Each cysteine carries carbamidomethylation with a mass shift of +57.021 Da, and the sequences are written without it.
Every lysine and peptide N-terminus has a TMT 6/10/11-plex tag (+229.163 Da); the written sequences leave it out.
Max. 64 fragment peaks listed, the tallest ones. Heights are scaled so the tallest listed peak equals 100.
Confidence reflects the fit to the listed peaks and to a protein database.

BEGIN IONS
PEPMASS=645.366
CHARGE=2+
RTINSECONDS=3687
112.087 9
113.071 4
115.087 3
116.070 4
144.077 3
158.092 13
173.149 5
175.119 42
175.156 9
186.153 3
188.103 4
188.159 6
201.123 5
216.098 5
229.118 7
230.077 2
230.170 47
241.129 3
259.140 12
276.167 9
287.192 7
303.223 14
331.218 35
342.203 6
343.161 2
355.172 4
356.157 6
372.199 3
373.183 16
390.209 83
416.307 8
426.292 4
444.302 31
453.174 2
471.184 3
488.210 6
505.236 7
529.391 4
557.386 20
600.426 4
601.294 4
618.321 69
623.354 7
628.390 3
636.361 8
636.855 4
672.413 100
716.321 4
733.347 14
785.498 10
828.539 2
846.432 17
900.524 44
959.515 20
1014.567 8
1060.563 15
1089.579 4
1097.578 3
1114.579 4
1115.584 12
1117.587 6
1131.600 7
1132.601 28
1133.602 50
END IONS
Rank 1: TLLDIDNTR
Estimated confidence: very strong, 99%
Runners-up: none
Modified residues: only the fixed ones
Matched intensity: 77%
Bond coverage: 8 of 8
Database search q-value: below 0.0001
Neutral mass: 1288.717 Da
Ion assignments:
mz,ion
112.087,imm(R-NH3)
158.092,y1-NH3
175.119,y1
188.103,internal-NT-CO
201.123,internal-LD-CO
216.098,internal-NT
229.118,internal-LD
230.077,internal-DN
230.170,tag ion
259.140,y2-NH3
276.167,y2
303.223,a1
331.218,b1
342.203,internal-LLD
343.161,internal-IDN
372.199,y3-H2O
373.183,y3-NH3
390.209,y3
416.307,a2
426.292,b2-H2O
444.302,b2
488.210,y4-NH3
505.236,y4
529.391,a3
557.386,b3
601.294,y5-NH3
618.321,y5
636.361,precursor-H2O++
636.855,precursor-NH3++
672.413,b4
716.321,y6-NH3
733.347,y6
785.498,b5
846.432,y7
900.524,b6
959.515,y8
1014.567,b7

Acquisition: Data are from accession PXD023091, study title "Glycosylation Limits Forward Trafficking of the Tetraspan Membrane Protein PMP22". The sample was obtained from Homo sapiens. Sample conditions: strain: HEK293; material: cell lysate; treatment: anti-myc co-immunoprecipitation (PMP22 bait); extract: anti-myc immunoprecipitate; method: TMT 6-plex, MudPIT LC-MS/MS. The proteins were cleaved with trypsin. Precursor fragmentation: HCD.